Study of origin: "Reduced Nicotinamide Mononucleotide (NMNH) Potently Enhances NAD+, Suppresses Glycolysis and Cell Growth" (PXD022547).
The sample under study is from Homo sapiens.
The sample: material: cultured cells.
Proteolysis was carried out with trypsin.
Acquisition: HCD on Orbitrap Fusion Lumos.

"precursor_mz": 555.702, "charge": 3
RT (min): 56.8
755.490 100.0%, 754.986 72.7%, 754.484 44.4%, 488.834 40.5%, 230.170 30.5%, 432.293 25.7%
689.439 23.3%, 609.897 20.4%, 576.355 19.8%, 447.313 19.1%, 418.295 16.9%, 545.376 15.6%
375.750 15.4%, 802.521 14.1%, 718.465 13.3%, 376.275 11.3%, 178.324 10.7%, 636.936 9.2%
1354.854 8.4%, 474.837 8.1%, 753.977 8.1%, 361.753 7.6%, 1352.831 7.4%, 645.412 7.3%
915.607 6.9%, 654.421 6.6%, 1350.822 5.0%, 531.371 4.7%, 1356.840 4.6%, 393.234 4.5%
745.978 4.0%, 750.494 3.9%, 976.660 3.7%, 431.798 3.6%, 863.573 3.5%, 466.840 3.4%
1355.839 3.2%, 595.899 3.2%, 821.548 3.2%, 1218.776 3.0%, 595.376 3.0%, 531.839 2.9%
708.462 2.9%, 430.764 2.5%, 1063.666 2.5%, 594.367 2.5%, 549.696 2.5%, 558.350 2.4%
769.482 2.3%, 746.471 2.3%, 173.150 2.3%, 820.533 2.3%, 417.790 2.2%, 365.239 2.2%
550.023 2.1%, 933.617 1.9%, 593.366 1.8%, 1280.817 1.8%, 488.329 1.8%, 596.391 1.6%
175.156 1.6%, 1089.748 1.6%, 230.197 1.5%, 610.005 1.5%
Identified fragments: {"376.275": "y1+ +K[+229.1629]", "447.313": "y2+ +A", "576.355": "y3+ +E", "689.439": "y4+ +L", "802.521": "y5+ +L", "915.607": "y6+ +I", "636.936": "y7++ +K[+229.1629]", "393.234": "b1+ +[+229.1629]-Y", "750.494": "b2+ +K[+229.1629]", "375.750": "b2++", "863.573": "b3+ +I", "432.293": "b3++", "976.660": "b4+ +L", "488.834": "b4++", "1089.748": "b5+ +L", "545.376": "b5++", "1218.776": "b6+ +E", "609.897": "b6++", "645.412": "b7++ +A", "558.350": "y3-H2O+", "365.239": "a1+", "549.696": "p-H2O+++", "550.023": "p-NH3+++", "230.170": "cleaved tag"}
Likeliest peptide: [+229.1629]-YK[+229.1629]ILLEAK[+229.1629]
Posterior probability: 0.99
Formula: C71[13C]12H140N13[15N]3O18; Matched intensity: 43%; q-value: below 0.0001; Source protein: Kynureninase (KYNU, Q16719); Location: 156-163; Order not shown by the fragments: none